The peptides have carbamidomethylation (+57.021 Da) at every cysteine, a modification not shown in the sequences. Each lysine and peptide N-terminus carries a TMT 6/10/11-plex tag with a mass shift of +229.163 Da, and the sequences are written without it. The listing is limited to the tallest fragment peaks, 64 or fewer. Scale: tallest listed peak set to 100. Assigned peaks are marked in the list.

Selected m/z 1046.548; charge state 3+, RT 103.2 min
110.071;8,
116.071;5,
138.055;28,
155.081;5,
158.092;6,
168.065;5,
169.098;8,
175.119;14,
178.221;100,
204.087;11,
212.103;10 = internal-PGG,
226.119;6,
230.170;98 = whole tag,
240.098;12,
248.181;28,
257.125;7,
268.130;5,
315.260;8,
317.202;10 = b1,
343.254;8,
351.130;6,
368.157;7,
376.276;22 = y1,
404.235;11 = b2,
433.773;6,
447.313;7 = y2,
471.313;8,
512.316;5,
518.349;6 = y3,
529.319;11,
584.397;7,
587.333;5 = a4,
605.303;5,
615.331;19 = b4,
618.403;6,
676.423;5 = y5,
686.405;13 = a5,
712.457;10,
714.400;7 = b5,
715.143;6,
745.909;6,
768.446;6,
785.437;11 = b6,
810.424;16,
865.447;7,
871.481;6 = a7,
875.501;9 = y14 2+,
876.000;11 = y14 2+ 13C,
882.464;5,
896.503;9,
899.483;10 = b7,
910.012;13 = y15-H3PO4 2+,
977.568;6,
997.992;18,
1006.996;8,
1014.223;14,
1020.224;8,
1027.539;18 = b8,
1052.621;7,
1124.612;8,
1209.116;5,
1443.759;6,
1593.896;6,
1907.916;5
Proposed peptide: SSPNVANQPPS(ph)PGGKGPYTSGTAAK (prob. 98%)
Theoretical neutral mass: 3136.6163 Da; Intensity explained: 38%; Bonds covered: 12 of 24; Species: Mus musculus; Neutral mass: 3136.622 Da

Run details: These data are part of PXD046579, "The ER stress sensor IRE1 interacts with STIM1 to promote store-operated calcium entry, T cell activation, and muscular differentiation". Organism(s): Mus musculus. Experimental condition: strain: mouse embryonic fibroblasts; material: cells; medium: 25 mM glucose medium; extract: Fe-NTA phosphopeptide enrichment; mixed genotypes: IRE1 knockout and IRE1 knockout with IRE1-HA re-expression. The digesting enzyme was trypsin. Run on Orbitrap Fusion Lumos, fragmented with HCD.